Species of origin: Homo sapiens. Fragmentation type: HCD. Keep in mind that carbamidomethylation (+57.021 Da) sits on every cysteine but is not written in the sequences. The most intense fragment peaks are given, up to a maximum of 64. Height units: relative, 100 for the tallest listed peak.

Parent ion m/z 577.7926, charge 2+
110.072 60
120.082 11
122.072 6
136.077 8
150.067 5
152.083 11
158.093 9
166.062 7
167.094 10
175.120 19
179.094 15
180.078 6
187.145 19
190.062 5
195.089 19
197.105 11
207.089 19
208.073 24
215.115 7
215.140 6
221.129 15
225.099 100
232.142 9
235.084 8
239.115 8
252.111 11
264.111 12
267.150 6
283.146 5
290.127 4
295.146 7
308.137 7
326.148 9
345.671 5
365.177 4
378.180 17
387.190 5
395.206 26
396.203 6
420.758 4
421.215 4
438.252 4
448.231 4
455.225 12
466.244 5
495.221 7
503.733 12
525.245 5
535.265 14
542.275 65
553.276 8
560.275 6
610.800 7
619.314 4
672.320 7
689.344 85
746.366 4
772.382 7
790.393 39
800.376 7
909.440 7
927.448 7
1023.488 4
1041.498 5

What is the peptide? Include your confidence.
LNHTFFYGR
Est. probability: 99%

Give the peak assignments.
175.12  y1
232.14  y2
395.21  y3
542.28  y4
689.34  y5
790.39  y6
927.45  y7
1041.50  y8
466.24  b4
158.09  y1-17
215.12  y2-17
378.18  y3-17
525.25  y4-17
672.32  y5-17
772.38  y6-18
387.19  y6-17(2+)
909.44  y7-18
455.23  y7-18(2+)
1023.49  y8-18
448.23  b4-18
438.25  a4
239.12  int. HT
252.11  int. NH
267.15  int. FF-28
295.15  int. FF
110.07  H immonium
120.08  F immonium
136.08  Y immonium